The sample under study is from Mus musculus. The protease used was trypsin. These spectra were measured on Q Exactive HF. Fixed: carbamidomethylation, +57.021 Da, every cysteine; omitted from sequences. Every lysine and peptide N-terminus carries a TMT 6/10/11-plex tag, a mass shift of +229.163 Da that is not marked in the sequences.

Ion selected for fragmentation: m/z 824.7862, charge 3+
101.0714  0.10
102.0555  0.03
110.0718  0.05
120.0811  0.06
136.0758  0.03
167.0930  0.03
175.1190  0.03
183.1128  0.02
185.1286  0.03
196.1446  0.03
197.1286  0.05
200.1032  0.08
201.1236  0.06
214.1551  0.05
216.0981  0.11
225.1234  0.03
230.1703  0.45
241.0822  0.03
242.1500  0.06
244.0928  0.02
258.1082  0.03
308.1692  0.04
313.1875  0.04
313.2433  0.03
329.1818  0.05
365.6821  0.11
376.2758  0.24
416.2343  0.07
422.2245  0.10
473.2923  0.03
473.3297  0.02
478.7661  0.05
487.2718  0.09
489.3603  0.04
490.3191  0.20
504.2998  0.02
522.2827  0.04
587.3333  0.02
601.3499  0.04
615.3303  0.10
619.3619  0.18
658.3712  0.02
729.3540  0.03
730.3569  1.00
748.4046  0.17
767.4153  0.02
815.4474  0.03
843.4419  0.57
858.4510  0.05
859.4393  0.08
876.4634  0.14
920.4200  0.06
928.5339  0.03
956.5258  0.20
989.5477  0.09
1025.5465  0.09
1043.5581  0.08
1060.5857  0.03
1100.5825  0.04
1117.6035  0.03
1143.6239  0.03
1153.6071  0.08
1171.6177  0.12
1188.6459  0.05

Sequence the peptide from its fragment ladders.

The precursor appears at m/z 824.7862 with charge 3+; its neutral mass is 2471.337 Da.

y ladder from the C-terminus, baseline water + proton = 19.018:
y1 376.2758: +357.2580 = K(+229.16)
y2 490.3191: +114.0433 = N
y3 619.3619: +129.0428 = E
y4 748.4046: +129.0427 = E
y5 876.4634: +128.0588 = Q
y6 989.5477: +113.0843 = L/I
y7 1117.6035: +128.0558 = Q
y8 1188.6459: +71.0424 = A
Last y ion to whole peptide (MH+): 1283.70 = a stretch of undetermined residues

b series, N-terminal end first, starting from the mass of a proton (1.007):
b 416.2343: +415.2270 = a gap that may be W, or A + D, or E + G, after taking off the terminal +229.16 (this step gives no order)
b 487.2718: +71.0375 = A
b 615.3303: +128.0585 = Q
b 730.3569: +115.0266 = D
b 843.4419: +113.0850 = L/I
b 956.5258: +113.0839 = L/I
b 1043.5581: +87.0323 = S
b 1171.6177: +128.0596 = Q

Joining the ladders at b 1171.6177 and y 1188.6459: 113.09 = L/I

Together the steps give <gap 415.2270>AQDLLSQLAQLQEENK, with each open stretch written as its mass. Leu and Ile weigh the same, so both are written L.

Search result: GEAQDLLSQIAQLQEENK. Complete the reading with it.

415.2270 = [TMT6plex]-GE (calculated 415.227)
The peptide's calculated mass is 2471.327 Da.

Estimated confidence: 0.99
Labelled peaks: {"376.2758": "y1", "490.3191": "y2", "619.3619": "y3", "748.4046": "y4", "876.4634": "y5", "989.5477": "y6", "1117.6035": "y7", "1188.6459": "y8", "815.4474": "y12^2", "416.2343": "b2", "487.2718": "b3", "615.3303": "b4", "730.3569": "b5", "843.4419": "b6", "956.5258": "b7", "1043.5581": "b8", "1171.6177": "b9", "473.2923": "y2-NH3", "601.3499": "y3-H2O", "858.4510": "y5-H2O", "859.4393": "y5-NH3", "1100.5825": "y7-NH3", "1025.5465": "b8-H2O", "1153.6071": "b9-H2O", "587.3333": "a4", "928.5339": "a7", "1143.6239": "a9", "183.1128": "internal LS-H2O", "185.1286": "internal IA", "200.1032": "internal AQ", "201.1236": "internal LS", "214.1551": "internal QI-CO", "216.0981": "internal SQ", "242.1500": "internal QI", "244.0928": "internal QD", "258.1082": "internal QE", "313.1875": "internal QIA", "329.1818": "internal LSQ", "101.0714": "immonium Q", "102.0555": "immonium E", "230.1703": "tag ion"}